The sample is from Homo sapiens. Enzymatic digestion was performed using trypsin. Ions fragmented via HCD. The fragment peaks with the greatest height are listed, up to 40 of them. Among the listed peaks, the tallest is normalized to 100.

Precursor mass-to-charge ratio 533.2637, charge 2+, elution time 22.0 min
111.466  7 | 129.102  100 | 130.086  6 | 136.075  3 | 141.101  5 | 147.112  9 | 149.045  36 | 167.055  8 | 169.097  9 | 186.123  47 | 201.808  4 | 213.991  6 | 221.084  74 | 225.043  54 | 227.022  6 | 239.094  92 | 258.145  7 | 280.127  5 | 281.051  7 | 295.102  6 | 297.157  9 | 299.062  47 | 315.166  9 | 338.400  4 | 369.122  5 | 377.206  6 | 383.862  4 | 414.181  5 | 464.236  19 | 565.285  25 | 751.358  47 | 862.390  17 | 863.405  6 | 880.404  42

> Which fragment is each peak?
129.102  y_1-H2O
130.086  y_1-NH3
147.112  y_1
169.097  b_2-NH3
186.123  b_2
258.145  y_2-H2O
297.157  b_3-H2O
315.166  b_3
377.206  y_3
464.236  y_4
565.285  y_5
751.358  y_6
862.390  y_7-H2O
880.404  y_7

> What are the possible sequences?
1) GKEWTSTEK (0.99)

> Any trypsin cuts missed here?
Yes: after K2 (1 in all).

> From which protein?
Developmental pluripotency-associated protein 4 (DPPA4, Q7L190), residues 16 to 24.